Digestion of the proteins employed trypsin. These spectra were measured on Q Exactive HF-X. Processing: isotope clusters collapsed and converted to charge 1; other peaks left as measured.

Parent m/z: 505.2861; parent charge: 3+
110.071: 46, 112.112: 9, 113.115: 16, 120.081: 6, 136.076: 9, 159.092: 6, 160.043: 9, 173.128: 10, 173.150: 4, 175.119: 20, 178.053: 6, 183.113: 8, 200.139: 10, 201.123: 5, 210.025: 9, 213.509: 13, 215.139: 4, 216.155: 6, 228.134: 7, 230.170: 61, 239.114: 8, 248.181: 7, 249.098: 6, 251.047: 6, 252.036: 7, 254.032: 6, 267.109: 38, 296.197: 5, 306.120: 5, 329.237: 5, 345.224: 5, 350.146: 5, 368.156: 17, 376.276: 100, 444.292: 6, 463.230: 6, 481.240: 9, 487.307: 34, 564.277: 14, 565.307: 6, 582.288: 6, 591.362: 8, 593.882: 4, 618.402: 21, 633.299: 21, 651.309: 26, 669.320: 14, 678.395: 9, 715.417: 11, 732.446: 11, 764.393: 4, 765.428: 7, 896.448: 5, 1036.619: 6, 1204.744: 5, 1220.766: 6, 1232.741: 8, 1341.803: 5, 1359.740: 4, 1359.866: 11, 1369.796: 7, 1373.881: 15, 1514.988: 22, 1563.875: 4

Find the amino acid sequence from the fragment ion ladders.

With a charge of 3+, the precursor at m/z 505.2861 amounts to 1512.836 Da as a neutral molecule.

With water plus a proton (19.018) as the starting point, the y ladder from the C-terminus reads:
y1 376.276: +357.258 = K(+229.16)
y3 618.402: +242.126 = tentatively E + L/I, order unknown
y4 732.446: +114.044 = N
Step from the final y ion to the whole peptide (MH+): 781.40 = an unassigned stretch

Take a proton (1.007) as the start and read the b series from the N-terminus:
b2 267.109: +266.102 = tentatively E + H, order unknown
b3 368.156: +101.047 = T
b4 481.240: +113.084 = L/I
b5 582.288: +101.048 = T
b6 669.320: +87.032 = S
b8 896.448: +227.128 = tentatively A + R, or L/I + N, or Q + V, order unknown
Last b ion to MH+ minus water: 599.39 = an unassigned stretch

Between the cleavages of b 669.320 and y 732.446, by the precursor mass: 113.09 = L/I

That gives <266.102>TLTSLN<242.126>K(tmt); these steps do not settle the rest. Leu and Ile weigh the same, so both are written L.

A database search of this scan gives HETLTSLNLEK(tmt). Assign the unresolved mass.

- HE: calculated 266.102, observed 266.102
- LE: calculated 242.127, observed 242.126
Its calculated mass is 1512.835 Da, and the precursor gives 1512.836.

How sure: 0.99
Marked peaks: 376.276 y1; 618.402 y3; 732.446 y4; 267.109 b2; 368.156 b3; 481.240 b4; 582.288 b5; 669.320 b6; 896.448 b8; 487.307 y2-H2O; 715.417 y4-NH3; 249.098 b2-H2O; 350.146 b3-H2O; 463.230 b4-H2O; 564.277 b5-H2O; 651.309 b6-H2O; 764.393 b7-H2O; 239.114 a2; 173.128 internal SL-CO; 183.113 internal SL-H2O; 200.139 internal LN-CO; 201.123 internal SL; 215.139 internal TL; 228.134 internal LN; 110.071 imm H; 230.170 whole tag